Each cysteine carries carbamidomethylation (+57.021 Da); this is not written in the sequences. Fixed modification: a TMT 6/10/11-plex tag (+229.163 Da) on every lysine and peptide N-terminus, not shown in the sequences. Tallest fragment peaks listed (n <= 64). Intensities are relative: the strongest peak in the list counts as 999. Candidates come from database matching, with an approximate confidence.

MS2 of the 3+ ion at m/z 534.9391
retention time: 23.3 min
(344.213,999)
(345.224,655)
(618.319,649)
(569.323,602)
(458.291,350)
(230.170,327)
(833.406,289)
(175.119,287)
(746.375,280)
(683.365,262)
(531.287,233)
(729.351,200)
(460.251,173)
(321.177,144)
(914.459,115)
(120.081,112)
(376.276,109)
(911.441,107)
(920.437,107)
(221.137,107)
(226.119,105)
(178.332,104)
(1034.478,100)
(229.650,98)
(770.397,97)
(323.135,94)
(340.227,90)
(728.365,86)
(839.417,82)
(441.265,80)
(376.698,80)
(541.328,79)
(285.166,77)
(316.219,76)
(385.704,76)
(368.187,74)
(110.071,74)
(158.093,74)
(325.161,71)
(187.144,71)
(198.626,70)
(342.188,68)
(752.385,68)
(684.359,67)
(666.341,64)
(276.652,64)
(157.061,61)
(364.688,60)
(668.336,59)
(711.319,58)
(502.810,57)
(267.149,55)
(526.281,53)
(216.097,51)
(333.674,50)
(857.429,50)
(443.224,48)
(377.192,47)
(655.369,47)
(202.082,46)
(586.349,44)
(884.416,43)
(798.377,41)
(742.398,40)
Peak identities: 344.213 is b1, 345.224 is y3, 618.319 is y6, 569.323 is b3, 230.170 is tag ion, 833.406 is y8, 175.119 is y1, 746.375 is y7, 683.365 is b4, 531.287 is y5, 729.351 is y7-NH3, 460.251 is y4, 920.437 is y9, 226.119 is PQ internal, 1034.478 is y10, 770.397 is b5, 728.365 is y7-H2O, 839.417 is b6-H2O, 441.265 is b2, 541.328 is a3, 316.219 is a1, 158.093 is y1-NH3, 752.385 is b5-H2O, 666.341 is b4-NH3, 364.688 is y7-H2O++, 216.097 is SQ internal, 857.429 is b6, 443.224 is y4-NH3, 655.369 is a4, 202.082 is NS internal, 742.398 is a5
Putative IDs:
  NPQNSSQSADGLR (confidence 0.99)
Modified residues: only the fixed ones
Chemical formula: C61[13C]4H108N21[15N]O25
Calculated mass: 1601.7961 Da
Mass error: -0.4 ppm
Matched intensity: 69%
Species: Homo sapiens
Observed mass: 1601.795 Da
Stretches of unproven order: G11-L12

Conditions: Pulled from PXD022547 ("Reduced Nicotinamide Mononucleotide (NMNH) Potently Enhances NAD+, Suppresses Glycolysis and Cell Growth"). The biological source of the sample is Homo sapiens. Sample details: material: cultured cells. The digestion used trypsin. Measured on Orbitrap Fusion Lumos (HCD).